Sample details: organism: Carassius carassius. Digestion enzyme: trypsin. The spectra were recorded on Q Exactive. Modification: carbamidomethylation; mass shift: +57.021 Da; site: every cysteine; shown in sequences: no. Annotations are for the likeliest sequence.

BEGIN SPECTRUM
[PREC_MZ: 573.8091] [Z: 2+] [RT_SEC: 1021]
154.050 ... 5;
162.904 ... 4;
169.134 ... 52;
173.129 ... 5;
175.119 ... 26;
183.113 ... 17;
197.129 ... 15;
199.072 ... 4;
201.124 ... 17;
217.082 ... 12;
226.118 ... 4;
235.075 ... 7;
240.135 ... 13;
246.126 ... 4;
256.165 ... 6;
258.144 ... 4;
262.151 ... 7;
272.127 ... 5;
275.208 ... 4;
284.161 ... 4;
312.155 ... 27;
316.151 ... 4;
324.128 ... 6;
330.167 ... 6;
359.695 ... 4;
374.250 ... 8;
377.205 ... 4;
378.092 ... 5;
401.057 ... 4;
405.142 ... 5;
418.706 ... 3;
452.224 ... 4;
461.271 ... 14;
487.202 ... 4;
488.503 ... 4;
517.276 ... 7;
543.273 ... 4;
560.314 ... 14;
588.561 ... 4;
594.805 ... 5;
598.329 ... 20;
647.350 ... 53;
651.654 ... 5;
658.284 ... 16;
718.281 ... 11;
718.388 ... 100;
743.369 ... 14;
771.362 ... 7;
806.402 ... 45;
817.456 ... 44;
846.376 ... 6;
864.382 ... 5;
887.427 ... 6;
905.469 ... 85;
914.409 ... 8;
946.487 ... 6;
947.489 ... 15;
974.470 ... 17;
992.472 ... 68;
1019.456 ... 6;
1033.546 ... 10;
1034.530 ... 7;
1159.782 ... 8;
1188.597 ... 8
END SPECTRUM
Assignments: y1 = 175.119, y3 = 374.250, y5 = 560.314, y6 = 647.350, y7 = 718.388, y7^2 = 359.695, y8 = 817.456, y9 = 946.487, y10 = 1033.546, y10^2 = 517.276, b2 = 201.124, b3 = 330.167, b2-18 = 183.113, b3-18 = 312.155, a2 = 173.129, int. VAS-18 = 240.135, int. VAS = 258.144, int. SEV = 316.151
Proposed peptide: LSEVASGEAKR
P(correct): 99%
Monoisotopic mass: 1145.6041 Da | Share of listed intensity explained: 40% | Bond coverage: 8 of 10 | Precursor neutral mass: 1145.604 Da | Cleavage: one end was not made by the enzyme | Stretches of unproven order: G7-E8, A9-K10